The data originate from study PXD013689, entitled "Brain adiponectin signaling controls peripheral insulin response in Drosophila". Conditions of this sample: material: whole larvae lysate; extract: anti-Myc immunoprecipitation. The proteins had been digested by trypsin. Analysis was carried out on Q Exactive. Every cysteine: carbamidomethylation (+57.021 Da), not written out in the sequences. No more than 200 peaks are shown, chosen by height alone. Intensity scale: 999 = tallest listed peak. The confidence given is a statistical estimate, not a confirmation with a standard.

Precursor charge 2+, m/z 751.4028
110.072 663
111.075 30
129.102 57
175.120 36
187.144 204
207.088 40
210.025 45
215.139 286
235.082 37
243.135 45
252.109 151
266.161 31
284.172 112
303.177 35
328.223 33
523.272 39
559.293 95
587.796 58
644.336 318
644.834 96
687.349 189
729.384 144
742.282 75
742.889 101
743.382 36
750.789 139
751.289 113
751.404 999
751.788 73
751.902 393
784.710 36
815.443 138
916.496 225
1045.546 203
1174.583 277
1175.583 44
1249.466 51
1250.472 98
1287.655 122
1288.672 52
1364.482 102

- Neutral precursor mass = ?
  The neutral mass is 1500.791 Da, from (m/z − 1.00728) × 2.

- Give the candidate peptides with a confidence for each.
  TLIEETKQQQQR (confidence 0.99)

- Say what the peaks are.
  - y1+, 175.120
- a2+, 187.144
- b2+, 215.139
- internal-IE, 243.135
- y2+, 303.177
- b3+, 328.223
- y8++, 523.272
- y4+, 559.293
- y9++, 587.796
- y10++, 644.336
- y10++ isotope, 644.834
- b6+, 687.349
- prec-NH3++, 742.889
- prec++, 751.404
- prec++ isotope, 751.902
- b7+, 815.443
- y7+, 916.496
- y8+, 1045.546
- y9+, 1174.583
- y9+ isotope, 1175.583
- y10+, 1287.655